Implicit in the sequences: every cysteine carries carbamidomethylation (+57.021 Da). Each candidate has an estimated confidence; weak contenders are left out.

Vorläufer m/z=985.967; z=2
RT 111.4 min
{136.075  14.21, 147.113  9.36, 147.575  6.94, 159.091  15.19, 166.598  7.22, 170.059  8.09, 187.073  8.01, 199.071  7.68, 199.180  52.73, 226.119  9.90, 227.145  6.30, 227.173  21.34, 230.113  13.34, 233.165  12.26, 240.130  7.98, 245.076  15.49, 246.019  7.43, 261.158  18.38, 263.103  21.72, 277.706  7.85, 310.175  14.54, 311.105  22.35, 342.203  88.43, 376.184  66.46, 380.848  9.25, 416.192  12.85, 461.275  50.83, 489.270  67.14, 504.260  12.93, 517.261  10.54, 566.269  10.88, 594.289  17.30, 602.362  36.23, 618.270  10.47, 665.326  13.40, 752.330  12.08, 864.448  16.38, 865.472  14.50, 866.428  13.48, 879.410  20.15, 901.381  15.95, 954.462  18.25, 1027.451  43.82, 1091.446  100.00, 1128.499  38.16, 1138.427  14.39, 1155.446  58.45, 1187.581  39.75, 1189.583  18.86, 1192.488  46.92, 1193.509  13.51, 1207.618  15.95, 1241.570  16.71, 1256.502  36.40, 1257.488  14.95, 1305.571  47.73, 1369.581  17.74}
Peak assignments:
y1 147.11
y9 1155.45
y10 1256.50
y11 1369.58
b2 227.17
b3 342.20
b4 489.27
b5 602.36
y3-NH3 376.18
y9-CH4SO 1091.45
y9-NH3 1138.43
a2 199.18
a4 461.28
Putative peptide: LIDFIITPENM[Oxidation]DCM[Oxidation]VK, 90%
Mods: oxidation on M11 and oxidation on M14; Intensity explained: 46%; Cleavages seen: 7 of 15; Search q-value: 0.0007; Protein: Uncharacterized protein (MEDL_4328, A0A8S3Q444); Residues: 44-59; Neutral mass: 1969.919 Da

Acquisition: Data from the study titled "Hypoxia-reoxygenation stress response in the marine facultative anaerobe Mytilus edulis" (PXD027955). Material from Mytilus edulis was analysed. The study tests how isolated mitochondria of the blue mussel respond to acute hypoxia-reoxygenation stress (10 min anoxia then 15 min reoxygenation) compared with normoxic controls. Enriched mitochondrial phosphoproteins were analysed by label-free LC-MS/MS in five biological replicates per condition. Conditions of this sample: material: digestive gland mitochondria; extract: phosphoprotein enrichment; treatment: hypoxia-reoxygenation (10 min anoxia, 15 min reoxygenation). Digestion protease: trypsin. The mass spectrometer used for acquisition was Q Exactive.